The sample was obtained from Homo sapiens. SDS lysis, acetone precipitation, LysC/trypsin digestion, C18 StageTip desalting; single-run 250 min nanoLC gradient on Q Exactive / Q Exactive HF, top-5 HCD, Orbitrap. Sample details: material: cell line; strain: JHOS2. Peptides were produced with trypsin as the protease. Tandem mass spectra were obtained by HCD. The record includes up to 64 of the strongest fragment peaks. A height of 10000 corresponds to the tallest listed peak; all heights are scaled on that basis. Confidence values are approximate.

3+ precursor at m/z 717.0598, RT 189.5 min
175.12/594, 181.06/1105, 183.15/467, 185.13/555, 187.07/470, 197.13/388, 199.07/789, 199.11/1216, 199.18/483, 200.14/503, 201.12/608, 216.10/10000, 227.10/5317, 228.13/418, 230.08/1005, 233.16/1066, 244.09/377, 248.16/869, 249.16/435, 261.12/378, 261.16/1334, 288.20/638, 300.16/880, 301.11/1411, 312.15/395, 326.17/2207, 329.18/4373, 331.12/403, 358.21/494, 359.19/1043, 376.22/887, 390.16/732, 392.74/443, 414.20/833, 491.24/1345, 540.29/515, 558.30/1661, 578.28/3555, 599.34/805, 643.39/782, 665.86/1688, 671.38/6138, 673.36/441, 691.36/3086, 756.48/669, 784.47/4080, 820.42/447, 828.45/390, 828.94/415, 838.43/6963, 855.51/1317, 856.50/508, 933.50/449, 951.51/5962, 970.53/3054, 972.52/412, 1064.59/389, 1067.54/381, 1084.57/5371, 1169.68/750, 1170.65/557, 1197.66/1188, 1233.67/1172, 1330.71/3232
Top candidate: RQATTIIADNIIFLSDQTK with an M+1 precursor
Reliability: 0.90
Elemental formula: C94H158N26O31
Matched intensity: 70%
Taxon: Homo sapiens
Ions assigned: [(248.16, "y2+"), (376.22, "y3+"), (491.24, "y4+"), (578.28, "y5+"), (691.36, "y6+"), (838.43, "y7+"), (951.51, "y8+"), (1064.59, "y9+"), (558.30, "b5+"), (671.38, "b6+"), (784.47, "b7+"), (392.74, "b7++"), (855.51, "b8+"), (970.53, "b9+"), (1084.57, "b10+"), (1197.66, "b11+"), (599.34, "b11++"), (358.21, "y3-H2O+"), (359.19, "y3-NH3+"), (820.42, "y7-H2O+"), (933.50, "y8-H2O+"), (540.29, "b5-H2O+"), (1067.54, "b10-NH3+"), (643.39, "a6+"), (185.13, "internal IA"), (187.07, "internal AD"), (200.14, "internal NI-CO"), (201.12, "internal LS"), (216.10, "internal DQ-CO"), (228.13, "internal NI"), (230.08, "internal DN"), (233.16, "internal IF-CO"), (244.09, "internal DQ"), (261.16, "internal IF"), (300.16, "internal IAD"), (301.11, "internal ADN"), (331.12, "internal SDQ")]